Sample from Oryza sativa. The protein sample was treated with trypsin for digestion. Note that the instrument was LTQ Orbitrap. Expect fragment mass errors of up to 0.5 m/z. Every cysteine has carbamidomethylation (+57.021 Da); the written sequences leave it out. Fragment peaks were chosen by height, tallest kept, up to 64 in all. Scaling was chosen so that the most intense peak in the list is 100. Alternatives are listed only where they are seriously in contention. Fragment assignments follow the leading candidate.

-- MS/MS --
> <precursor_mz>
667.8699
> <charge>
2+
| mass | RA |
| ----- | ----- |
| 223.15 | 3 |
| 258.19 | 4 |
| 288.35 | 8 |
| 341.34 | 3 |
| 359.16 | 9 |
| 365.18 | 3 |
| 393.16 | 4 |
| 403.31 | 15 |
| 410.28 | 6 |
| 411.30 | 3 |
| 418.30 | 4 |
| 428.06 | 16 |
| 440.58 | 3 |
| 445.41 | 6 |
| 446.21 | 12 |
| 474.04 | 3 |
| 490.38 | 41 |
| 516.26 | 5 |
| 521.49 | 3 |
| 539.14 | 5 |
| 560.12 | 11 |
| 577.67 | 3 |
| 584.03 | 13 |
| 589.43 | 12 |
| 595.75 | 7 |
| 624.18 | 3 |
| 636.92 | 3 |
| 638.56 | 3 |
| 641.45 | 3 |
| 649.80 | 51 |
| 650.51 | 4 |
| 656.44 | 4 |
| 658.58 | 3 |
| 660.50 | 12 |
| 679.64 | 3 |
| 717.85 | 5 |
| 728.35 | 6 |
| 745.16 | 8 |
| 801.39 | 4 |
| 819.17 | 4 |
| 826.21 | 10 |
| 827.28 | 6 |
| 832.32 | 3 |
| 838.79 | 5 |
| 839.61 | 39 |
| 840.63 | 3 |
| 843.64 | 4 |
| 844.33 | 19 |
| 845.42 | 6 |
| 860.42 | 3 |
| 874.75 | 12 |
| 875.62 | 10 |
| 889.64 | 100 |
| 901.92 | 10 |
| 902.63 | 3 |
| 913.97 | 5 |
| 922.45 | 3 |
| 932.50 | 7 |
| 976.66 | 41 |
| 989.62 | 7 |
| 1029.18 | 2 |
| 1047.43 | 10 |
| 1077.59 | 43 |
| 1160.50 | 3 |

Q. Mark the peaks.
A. [(288.35, "y2 +LR"), (403.31, "y3 +D"), (516.26, "y4 +L"), (889.64, "y7 +PIY"), (445.41, "y7^2+"), (976.66, "y8 +S"), (1077.59, "y9 +T"), (258.19, "b3 +SGI"), (359.16, "b4 +T"), (446.21, "b5 +S"), (656.44, "b7 +PI"), (932.50, "b9 +YL"), (1047.43, "b10 +D"), (1160.50, "b11 +L"), (428.06, "b5-H2O"), (801.39, "b8-H2O"), (418.30, "a5")]

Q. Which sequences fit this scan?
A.
#1 SGITSPIYLDLR: secure, 99%

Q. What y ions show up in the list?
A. y2, y3, y4, y7, y8 and y9.

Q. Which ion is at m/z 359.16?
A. m/z 359.16 represents b4, namely the first 4 residues (SGIT), charge 1+.

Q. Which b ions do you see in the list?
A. b3, b4, b5, b7, b9, b10 and b11.

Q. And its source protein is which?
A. Uridine 5'-monophosphate synthase (UMPS1, Q9LDN2), residues 28 to 39; the same sequence is also encoded elsewhere (other genes: 3).